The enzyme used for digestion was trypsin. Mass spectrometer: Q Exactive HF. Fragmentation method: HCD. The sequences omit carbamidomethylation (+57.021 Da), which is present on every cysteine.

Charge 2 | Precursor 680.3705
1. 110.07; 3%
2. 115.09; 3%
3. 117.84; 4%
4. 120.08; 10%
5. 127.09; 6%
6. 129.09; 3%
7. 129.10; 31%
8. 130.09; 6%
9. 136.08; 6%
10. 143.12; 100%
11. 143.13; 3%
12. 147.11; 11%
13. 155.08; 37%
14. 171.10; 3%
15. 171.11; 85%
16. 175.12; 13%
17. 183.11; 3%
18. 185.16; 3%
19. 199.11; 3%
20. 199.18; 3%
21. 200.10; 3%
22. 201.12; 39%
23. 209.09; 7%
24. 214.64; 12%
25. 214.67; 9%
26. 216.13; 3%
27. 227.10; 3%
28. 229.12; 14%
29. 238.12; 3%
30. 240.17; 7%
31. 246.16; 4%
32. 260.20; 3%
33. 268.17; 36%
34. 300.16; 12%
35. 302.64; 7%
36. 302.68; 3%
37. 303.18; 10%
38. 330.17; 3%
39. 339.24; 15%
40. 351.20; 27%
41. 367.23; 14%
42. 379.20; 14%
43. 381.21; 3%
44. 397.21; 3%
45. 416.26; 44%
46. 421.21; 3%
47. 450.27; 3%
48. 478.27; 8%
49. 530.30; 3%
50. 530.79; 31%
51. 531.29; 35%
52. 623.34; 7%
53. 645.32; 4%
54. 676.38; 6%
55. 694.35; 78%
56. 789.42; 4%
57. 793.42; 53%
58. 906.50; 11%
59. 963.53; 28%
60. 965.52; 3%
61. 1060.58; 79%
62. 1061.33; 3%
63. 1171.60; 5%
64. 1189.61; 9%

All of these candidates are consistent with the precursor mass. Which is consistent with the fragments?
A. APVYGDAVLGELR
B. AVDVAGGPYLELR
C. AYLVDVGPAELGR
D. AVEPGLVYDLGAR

D fits best. Matching the b and y ions to the spectrum gives 2 for A, 3 for B, 1 for C and 15 for D.

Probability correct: 0.99
Peaks accounted for: 143.12: a2, 171.11: b2, 1060.58: y10, 694.35: y6, 793.42: y7, 416.26: y4, 201.12: VE-CO internal, 155.08: PG internal, 268.17: PGL internal, 531.29: y5, 530.79: y10++, 963.53: y9, 367.23: PGLV internal, 229.12: VE internal, 379.20: b4-H2O, 175.12: y1, 300.16: b3, 906.50: y8, 303.18: y3, 1189.61: y11, 209.09: EP-H2O internal, 136.08: imm(Y), 127.09: PG-CO internal, 1171.60: y11-H2O, 246.16: y2, 645.32: PGLVYD internal, 227.10: EP internal, 199.11: EP-CO internal, 530.30: PGLVY internal, 397.21: b4